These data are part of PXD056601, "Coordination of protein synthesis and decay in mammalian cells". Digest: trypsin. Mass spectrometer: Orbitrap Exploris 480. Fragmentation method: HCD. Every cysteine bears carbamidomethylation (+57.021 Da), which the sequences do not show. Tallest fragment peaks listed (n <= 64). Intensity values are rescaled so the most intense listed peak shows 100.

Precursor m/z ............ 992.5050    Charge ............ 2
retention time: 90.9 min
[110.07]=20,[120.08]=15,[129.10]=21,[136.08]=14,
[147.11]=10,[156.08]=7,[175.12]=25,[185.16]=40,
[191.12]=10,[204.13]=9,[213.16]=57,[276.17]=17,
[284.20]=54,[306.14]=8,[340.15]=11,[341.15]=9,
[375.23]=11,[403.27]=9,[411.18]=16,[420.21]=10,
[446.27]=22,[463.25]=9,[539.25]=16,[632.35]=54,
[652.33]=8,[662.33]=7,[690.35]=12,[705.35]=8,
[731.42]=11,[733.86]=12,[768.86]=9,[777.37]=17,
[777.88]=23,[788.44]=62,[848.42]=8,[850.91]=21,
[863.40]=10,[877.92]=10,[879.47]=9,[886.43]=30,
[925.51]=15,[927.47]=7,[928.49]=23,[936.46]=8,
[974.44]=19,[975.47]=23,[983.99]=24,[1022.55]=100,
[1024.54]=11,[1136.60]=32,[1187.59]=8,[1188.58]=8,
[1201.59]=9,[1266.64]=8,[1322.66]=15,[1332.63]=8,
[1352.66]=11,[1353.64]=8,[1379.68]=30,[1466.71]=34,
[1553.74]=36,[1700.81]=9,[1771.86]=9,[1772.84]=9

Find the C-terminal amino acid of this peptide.
The residue is arginine (R).

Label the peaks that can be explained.
175.12 y1 +R, 276.17 y2 +T, 375.23 y3 +V, 446.27 y4 +A, 632.35 y5 +W, 731.42 y6 +V, 788.44 y7 +G, 925.51 y8 +H, 1022.55 y9 +P, 1136.60 y10 +N, 1322.66 y12 +GE, 1379.68 y13 +G, 690.35 y13^2, 1466.71 y14 +S, 733.86 y14^2, 1553.74 y15 +S, 777.37 y15^2, 1700.81 y16 +F, 850.91 y16^2, 1771.86 y17 +A, 886.43 y17^2, 213.16 b2 +LV, 284.20 b3 +A, 848.42 b9, 1352.66 b14, 768.86 y15-NH3^2, 877.92 y17-NH3^2, 185.16 a2, 983.99 prec-NH3^2, 306.14 internal AFS, 341.15 internal ENP, 110.07 imm H, 120.08 imm F, 777.88 y15^2 13C

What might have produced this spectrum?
{"LVAFSSGGENPHGVWAVTR": "99%"}

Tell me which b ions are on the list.
b2, b3, b9 and b14.

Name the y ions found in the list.
y1, y2, y3, y4, y5, y6, y7, y8, y9, y10, y12, y13, y14, y15, y16 and y17.

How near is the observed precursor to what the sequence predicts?
From the calculated m/z, 992.5054, an error of -0.4 ppm follows.